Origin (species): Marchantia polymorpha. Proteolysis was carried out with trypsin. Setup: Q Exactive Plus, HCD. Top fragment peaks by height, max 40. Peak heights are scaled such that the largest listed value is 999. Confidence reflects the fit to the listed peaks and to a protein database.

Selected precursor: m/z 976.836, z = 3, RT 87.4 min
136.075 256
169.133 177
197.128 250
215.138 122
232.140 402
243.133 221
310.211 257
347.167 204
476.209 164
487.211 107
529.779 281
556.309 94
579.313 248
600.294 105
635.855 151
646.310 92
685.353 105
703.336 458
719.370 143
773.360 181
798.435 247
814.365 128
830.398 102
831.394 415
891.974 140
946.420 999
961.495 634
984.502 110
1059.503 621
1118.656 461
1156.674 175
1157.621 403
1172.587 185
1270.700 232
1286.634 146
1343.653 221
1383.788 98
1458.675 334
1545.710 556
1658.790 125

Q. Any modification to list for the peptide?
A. Yes: deamidation on N14.

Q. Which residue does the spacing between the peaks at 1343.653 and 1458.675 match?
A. A gap of 115.022 fits asparagine (N) with deamidation, residue mass 115.027.

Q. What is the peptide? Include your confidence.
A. IEANKELYPVLLSN(+0.98)GNLIDQGGLEDGR
P(correct): 98%

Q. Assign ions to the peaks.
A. y9 at 946.420 | b8 at 961.495 | y10 at 1059.503 | y15 at 1545.710 | y7 at 703.336 | y8 at 831.394 | b10 at 1157.621 | y2 at 232.140 | y14 at 1458.675 | b9²⁺ at 529.779 | int. PVL at 310.211 | Imm-Y at 136.075 | int. PV at 197.128 | b10²⁺ at 579.313 | b7 at 798.435 | b11 at 1270.700 | b2 at 243.133 | y13 at 1343.653 | y3 at 347.167 | y11 at 1172.587 | y15²⁺ at 773.360 | int. PV-CO at 169.133 | y4 at 476.209 | b11²⁺ at 635.855 | y12 at 1286.634 | y8-NH3 at 814.365 | y16 at 1658.790 | a2 at 215.138 | y19²⁺ at 984.502 | b6 at 685.353 | b12 at 1383.788 | b5 at 556.309 | y6 at 646.310

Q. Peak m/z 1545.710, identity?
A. The peak at m/z 1545.710 is assigned to y15, which represents the last 15 residues (SNGNLIDQGGLEDGR), charge 1+.

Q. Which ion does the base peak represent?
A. For m/z 946.420, the assignment is y9: the last 9 residues (DQGGLEDGR), charge 1+.

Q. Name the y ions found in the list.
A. y2, y3, y4, y6, y7, y8, y9, y10, y11, y12, y13, y14, y15, y16 and y19.

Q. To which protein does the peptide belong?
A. Peptidase M1 leukotriene A4 hydrolase/aminopeptidase C-terminal domain-containing protein (AXG93_3102s1340, A0A176W8A8), residues 321 to 347.